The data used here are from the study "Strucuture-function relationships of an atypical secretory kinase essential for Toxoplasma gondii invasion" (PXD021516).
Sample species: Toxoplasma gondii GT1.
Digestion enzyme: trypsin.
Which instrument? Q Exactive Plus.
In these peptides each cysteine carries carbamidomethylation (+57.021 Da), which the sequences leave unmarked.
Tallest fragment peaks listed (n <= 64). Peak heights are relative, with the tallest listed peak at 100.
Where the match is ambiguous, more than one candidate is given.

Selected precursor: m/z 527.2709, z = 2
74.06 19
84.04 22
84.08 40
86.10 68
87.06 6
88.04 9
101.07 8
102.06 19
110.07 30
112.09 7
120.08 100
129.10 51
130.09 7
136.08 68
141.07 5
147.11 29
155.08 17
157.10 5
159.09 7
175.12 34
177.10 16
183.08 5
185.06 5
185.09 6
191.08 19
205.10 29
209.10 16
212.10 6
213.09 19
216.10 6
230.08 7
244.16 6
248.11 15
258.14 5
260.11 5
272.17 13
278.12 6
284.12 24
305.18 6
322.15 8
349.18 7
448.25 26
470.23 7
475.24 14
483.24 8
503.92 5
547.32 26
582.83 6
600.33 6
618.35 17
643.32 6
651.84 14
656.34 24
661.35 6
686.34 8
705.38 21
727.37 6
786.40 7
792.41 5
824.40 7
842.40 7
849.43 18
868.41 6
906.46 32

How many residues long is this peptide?
Residue count: 11.

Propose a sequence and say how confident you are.
FGGSSAVVSSR - 0.99

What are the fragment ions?
120.08 = imm F, 175.12 = y1, 906.46 = y10, 205.10 = b2, 448.25 = y4, 547.32 = y5, 705.38 = y7, 849.43 = y9, 618.35 = y6, 177.10 = a2, 349.18 = y3, 112.09 = imm R-17, 258.14 = internal SAV, 792.41 = y8

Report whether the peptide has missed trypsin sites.
No site was missed.

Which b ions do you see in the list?
b2.

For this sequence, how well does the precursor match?
Error in ppm: +2.1 (calculated m/z 527.2698).

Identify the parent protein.
protein-serine/threonine phosphatase (TGGT1_269700, S7WKQ0), residues 133 to 143.